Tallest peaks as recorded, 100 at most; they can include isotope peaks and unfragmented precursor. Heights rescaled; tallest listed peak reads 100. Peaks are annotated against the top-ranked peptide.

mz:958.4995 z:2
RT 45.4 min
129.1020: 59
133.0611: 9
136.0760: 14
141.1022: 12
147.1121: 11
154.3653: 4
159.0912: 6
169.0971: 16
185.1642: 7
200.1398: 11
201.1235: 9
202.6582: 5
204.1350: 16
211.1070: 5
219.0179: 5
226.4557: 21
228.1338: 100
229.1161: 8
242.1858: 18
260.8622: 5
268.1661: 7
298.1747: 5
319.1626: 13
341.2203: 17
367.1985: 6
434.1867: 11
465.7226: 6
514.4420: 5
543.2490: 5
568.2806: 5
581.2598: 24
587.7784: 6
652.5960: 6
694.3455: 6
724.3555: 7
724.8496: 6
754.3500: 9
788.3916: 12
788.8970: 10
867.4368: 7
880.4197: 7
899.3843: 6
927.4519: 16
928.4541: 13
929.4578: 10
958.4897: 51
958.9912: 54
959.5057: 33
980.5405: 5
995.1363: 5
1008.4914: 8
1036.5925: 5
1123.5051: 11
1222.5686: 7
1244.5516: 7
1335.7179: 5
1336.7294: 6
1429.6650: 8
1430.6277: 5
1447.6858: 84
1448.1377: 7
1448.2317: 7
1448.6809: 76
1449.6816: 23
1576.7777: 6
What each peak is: 147.1121 y1 +K | 204.1350 y2 +G | 319.1626 y3 +D | 434.1867 y4 +D | 581.2598 y5 +F | 694.3455 y6 +I | 880.4197 y7 +W | 1008.4914 y8 +Q | 1123.5051 y9 +D | 1222.5686 y10 +V | 1447.6858 y12 +PQ | 724.3555 y12++ | 788.3916 y13++ +K | 228.1338 b2 +IN | 341.2203 b3 +I | 1036.5925 b9 | 1335.7179 b11 +WI | 129.1020 y1-H2O | 1429.6650 y12-H2O | 211.1070 b2-NH3 | 200.1398 a2 | 242.1858 internal-IK | 754.3500 internal-PQVDQW | 159.0912 W immonium | 788.8970 y13++ M+1 | 1336.7294 b11 M+1 | 1448.6809 y12 M+1 | 1449.6816 y12 M+2
Ranking:
* INIKPQVDQWIFDDGK | firm
Chemical formula: C88H134N22O26
Monoisotopic mass: 1914.9840 Da
Error: +0.3 ppm
Observed mass: 1914.984 Da
Stretches of unproven order: I1-N2, P5-Q6

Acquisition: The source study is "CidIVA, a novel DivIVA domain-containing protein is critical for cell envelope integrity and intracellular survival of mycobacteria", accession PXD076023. Sample details: organism: Mycobacterium smegmatis; material: cell lysate immunoprecipitate; treatment: anti-FLAG pull-down; time: 12 h growth. Proteins were subjected to digestion with trypsin. Note that the data were acquired on orbitrap with HCD fragmentation.